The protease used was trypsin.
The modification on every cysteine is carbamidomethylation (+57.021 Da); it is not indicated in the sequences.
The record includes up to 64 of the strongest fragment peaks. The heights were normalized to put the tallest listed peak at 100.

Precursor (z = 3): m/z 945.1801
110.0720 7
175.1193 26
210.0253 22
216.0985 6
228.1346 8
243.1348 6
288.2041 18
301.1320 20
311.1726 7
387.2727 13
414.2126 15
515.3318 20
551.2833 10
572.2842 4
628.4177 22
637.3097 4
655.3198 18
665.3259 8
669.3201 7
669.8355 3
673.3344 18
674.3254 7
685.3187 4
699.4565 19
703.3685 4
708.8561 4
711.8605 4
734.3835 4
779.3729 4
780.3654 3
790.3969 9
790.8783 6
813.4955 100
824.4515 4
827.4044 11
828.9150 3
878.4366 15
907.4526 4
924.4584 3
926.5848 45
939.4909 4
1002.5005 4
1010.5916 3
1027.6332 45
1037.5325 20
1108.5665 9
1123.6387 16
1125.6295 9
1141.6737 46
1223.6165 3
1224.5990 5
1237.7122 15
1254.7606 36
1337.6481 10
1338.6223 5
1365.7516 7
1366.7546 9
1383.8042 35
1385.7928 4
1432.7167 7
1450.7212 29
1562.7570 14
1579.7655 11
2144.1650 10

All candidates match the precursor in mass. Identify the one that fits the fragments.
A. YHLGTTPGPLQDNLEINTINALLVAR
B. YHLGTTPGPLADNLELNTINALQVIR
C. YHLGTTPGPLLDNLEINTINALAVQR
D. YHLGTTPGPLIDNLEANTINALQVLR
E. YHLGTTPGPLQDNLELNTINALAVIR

Candidate B: YHLGTTPGPLADNLELNTINALQVIR.

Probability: 99%
Peak annotations: 110.0720 is imm. H; 175.1193 is y_1; 216.0985 is int(NT); 228.1346 is int(NL); 243.1348 is int(LE); 288.2041 is y_2; 301.1320 is b_2; 387.2727 is y_3; 414.2126 is b_3; 515.3318 is y_4; 551.2833 is int(PGPLAD); 572.2842 is b_5; 628.4177 is y_5; 655.3198 is b_6-H2O; 669.3201 is b_13²⁺; 673.3344 is b_6; 699.4565 is y_6; 790.3969 is b_15²⁺; 813.4955 is y_7; 827.4044 is b_8; 924.4584 is b_9; 926.5848 is y_8; 939.4909 is p-NH3³⁺; 1002.5005 is b_19-NH3²⁺; 1010.5916 is y_9-NH3; 1027.6332 is y_9; 1037.5325 is b_10; 1108.5665 is b_11; 1123.6387 is y_10-H2O; 1141.6737 is y_10; 1223.6165 is b_12; 1237.7122 is y_11-NH3; 1254.7606 is y_11; 1337.6481 is b_13; 1366.7546 is y_12-NH3; 1383.8042 is y_12; 1432.7167 is b_14-H2O; 1450.7212 is b_14; 1562.7570 is b_15-NH3; 1579.7655 is b_15; 2144.1650 is y_20-NH3